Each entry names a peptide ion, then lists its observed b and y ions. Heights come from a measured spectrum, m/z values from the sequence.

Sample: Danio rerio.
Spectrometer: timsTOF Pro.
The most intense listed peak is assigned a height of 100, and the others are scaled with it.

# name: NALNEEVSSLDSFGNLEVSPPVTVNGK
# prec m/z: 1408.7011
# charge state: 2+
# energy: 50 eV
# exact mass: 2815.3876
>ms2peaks
299.171(14%) b3
318.177(34%) y3
413.214(11%) b4
417.246(21%) y4
518.293(25%) y5
542.257(4%) b5
671.299(7%) b6
714.414(7%) y7
770.368(14%) b7
811.467(100%) y8
857.400(10%) b8
898.499(19%) y9
944.432(3%) b9
997.568(29%) y10
1057.516(13%) b10
1126.610(10%) y11
1172.543(3%) b11
1406.643(3%) b13
1410.759(3%) y14
1463.665(3%) b14
1557.827(3%) y15

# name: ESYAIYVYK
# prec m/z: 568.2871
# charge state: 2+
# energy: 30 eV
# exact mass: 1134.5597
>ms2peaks
310.176(8%) y2
380.145(33%) b3
409.245(100%) y3
451.182(81%) b4
564.266(50%) b5
572.308(47%) y4
685.392(31%) y5
727.330(41%) b6
756.429(92%) y6
919.492(91%) y7
1006.524(39%) y8

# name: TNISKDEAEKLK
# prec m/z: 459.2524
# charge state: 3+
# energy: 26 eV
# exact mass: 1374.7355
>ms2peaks
260.197(22%) y2
359.211(14%) y6²⁺
388.292(18%) y3
416.724(30%) y7²⁺
480.772(41%) y8²⁺
517.334(47%) y4
524.288(100%) y9²⁺
580.830(39%) y10²⁺
588.372(37%) y5
615.322(26%) b11²⁺
637.851(15%) y11²⁺
659.336(18%) b6
717.414(43%) y6
788.378(17%) b7
832.441(70%) y7
960.536(13%) y8
1047.568(66%) y9

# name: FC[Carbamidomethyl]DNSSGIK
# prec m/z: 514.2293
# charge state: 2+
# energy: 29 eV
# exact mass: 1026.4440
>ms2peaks
260.197(85%) y2
308.106(100%) b2
317.218(46%) y3
404.250(83%) y4
423.133(62%) b3
491.282(85%) y5
537.176(65%) b4
605.325(98%) y6
624.208(17%) b5
720.352(94%) y7
768.262(27%) b7
880.383(63%) y8
881.346(21%) b8

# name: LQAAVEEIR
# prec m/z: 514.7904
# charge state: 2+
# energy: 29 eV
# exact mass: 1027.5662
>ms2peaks
242.150(20%) b2
288.203(47%) y2
313.187(32%) b3
384.224(21%) b4
417.246(49%) y3
483.293(32%) b5
546.288(12%) y4
612.335(26%) b6
645.357(63%) y5
716.394(61%) y6
741.378(8%) b7
787.431(100%) y7
915.489(44%) y8

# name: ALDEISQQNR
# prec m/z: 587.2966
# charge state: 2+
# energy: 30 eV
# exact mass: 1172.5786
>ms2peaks
300.155(37%) b3
429.198(53%) b4
545.279(97%) y4
632.311(91%) y5
745.395(100%) y6
874.438(15%) y7
885.431(56%) b8
989.465(60%) y8

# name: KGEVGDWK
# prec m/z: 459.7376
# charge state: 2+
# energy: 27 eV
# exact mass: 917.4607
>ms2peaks
315.166(6%) b3
333.192(100%) y2
414.235(17%) b4
471.256(12%) b5
505.241(14%) y4
586.283(6%) b6
604.309(12%) y5
733.352(22%) y6
772.362(25%) b7
790.373(15%) y7

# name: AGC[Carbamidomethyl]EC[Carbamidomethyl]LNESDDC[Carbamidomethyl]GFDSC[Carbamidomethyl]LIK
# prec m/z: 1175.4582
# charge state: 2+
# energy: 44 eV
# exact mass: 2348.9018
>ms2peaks
260.197(57%) y2
373.281(100%) y3
418.139(78%) b4
533.312(25%) y4
578.170(14%) b5
620.344(28%) y5
691.254(49%) b6
735.371(44%) y6
805.297(29%) b7
882.439(24%) y7
934.339(39%) b8
939.460(14%) y8
1021.371(70%) b9
1099.491(11%) y9
1136.398(14%) b10
1251.425(15%) b11
1411.456(32%) b12

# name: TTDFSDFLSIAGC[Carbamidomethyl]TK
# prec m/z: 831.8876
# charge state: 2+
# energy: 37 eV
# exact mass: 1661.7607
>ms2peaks
203.103(60%) b2
248.160(13%) y2
318.130(44%) b3
408.191(53%) y3
465.198(54%) b4
465.213(59%) y4
536.250(59%) y5
552.230(33%) b5
649.334(64%) y6
667.257(28%) b6
736.366(69%) y7
814.325(28%) b7
849.450(100%) y8
927.409(13%) b8
996.518(56%) y9
1111.545(11%) y10
1198.577(36%) y11
1255.584(15%) b12